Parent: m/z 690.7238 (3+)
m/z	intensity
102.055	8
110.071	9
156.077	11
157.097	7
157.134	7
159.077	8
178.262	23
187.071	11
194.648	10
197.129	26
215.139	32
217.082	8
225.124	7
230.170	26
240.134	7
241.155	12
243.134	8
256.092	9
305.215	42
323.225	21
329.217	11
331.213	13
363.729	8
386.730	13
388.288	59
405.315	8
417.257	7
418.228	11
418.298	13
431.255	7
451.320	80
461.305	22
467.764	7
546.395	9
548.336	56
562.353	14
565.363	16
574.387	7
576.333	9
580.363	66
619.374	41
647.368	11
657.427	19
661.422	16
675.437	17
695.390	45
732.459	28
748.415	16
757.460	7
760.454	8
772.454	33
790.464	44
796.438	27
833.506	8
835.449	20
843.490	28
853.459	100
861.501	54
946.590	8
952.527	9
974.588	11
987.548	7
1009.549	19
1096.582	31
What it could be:
1. EIK[TMTpro]DAISGVGTDEK[TMTpro] (99%)
Elemental formula: C77[13C]14H154N18[15N]4O31
Monoisotopic mass: 2069.1501 Da
Precursor error: -0.3 ppm
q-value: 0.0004
Observed mass: 2069.150 Da
Residues the ladder does not order: E1-I2
Marked peaks: [(451.320, "y1"), (580.363, "y2"), (695.390, "y3"), (796.438, "y4"), (853.459, "y5"), (952.527, "y6"), (1009.549, "y7"), (1096.582, "y8"), (243.134, "b2"), (675.437, "b3"), (790.464, "b4"), (861.501, "b5"), (431.255, "b5^2+"), (974.588, "b6"), (562.353, "y2-H2O"), (835.449, "y5-H2O"), (418.228, "y5-H2O^2+"), (467.764, "y6-H2O^2+"), (225.124, "b2-H2O"), (657.427, "b3-H2O"), (329.217, "b3-H2O^2+"), (772.454, "b4-H2O"), (386.730, "b4-H2O^2+"), (843.490, "b5-H2O"), (102.055, "a1"), (215.139, "a2"), (833.506, "a5"), (946.590, "a6"), (157.097, "GV internal"), (159.077, "GT internal"), (187.071, "DA internal"), (217.082, "TD internal"), (546.395, "IK[TMTpro] internal"), (548.336, "K[TMTpro]D internal"), (619.374, "K[TMTpro]DA internal"), (661.422, "IK[TMTpro]D internal"), (732.459, "IK[TMTpro]DA internal"), (305.215, "intact tag")]

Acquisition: The sample material stems from Mus musculus. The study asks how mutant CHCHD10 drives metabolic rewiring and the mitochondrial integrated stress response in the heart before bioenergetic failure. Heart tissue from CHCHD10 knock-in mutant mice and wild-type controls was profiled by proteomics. Sample conditions: material: heart. Digestion was done with trypsin. Measured on Orbitrap Fusion Lumos (HCD).